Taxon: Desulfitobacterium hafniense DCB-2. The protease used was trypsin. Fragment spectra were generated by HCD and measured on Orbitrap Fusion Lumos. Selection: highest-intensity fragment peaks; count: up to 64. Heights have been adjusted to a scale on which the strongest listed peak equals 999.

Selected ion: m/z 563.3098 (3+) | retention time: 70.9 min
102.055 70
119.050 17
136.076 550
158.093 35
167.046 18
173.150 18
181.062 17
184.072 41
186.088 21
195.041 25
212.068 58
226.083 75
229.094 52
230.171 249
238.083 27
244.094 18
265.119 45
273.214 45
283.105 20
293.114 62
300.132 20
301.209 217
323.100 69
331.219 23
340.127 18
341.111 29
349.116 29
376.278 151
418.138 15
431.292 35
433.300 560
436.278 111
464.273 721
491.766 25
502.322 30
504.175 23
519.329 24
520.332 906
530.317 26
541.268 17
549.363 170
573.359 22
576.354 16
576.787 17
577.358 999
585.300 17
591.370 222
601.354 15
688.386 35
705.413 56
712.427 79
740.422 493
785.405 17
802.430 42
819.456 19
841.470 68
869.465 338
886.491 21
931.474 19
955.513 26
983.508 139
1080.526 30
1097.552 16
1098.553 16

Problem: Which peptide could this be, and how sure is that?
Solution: [TMT6plex]-AYIYENNASGK[TMT6plex] (prob. 0.99)

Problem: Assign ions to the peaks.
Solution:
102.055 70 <E immonium>
119.050 17 <?>
136.076 550 <Y immonium>
158.093 35 <internal-NA-CO>
167.046 18 <?>
173.150 18 <?>
181.062 17 <?>
184.072 41 <?>
186.088 21 <internal-NA>
195.041 25 <?>
212.068 58 <?>
226.083 75 <internal-EN-H2O>
229.094 52 <internal-NN>
230.171 249 <whole tag>
238.083 27 <?>
244.094 18 <internal-EN>
265.119 45 <internal-YE-CO>
273.214 45 <a1>
283.105 20 <?>
293.114 62 <internal-YE>
300.132 20 <internal-NNA>
301.209 217 <b1>
323.100 69 <?>
331.219 23 <?>
340.127 18 <?>
341.111 29 <?>
349.116 29 <?>
376.278 151 <y1>
418.138 15 <?>
431.292 35 <?>
433.300 560 <y2>
436.278 111 <a2>
464.273 721 <b2>
491.766 25 <?>
502.322 30 <y3-H2O>
504.175 23 <?>
519.329 24 <?>
520.332 906 <y3>
530.317 26 <?>
541.268 17 <?>
549.363 170 <a3>
573.359 22 <y4-H2O>
576.354 16 <?>
576.787 17 <?>
577.358 999 <b3>
585.300 17 <?>
591.370 222 <y4>
601.354 15 <?>
688.386 35 <y5-NH3>
705.413 56 <y5>
712.427 79 <a4>
740.422 493 <b4>
785.405 17 <?>
802.430 42 <y6-NH3>
819.456 19 <y6>
841.470 68 <a5>
869.465 338 <b5>
886.491 21 <?>
931.474 19 <y7-NH3>
955.513 26 <a6>
983.508 139 <b6>
1080.526 30 <b7-NH3>
1097.552 16 <b7>
1098.553 16 <b7 M+1>

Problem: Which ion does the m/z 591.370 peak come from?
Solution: m/z 591.370 is due to y4, that is, the last 4 residues (ASGK), charge 1+.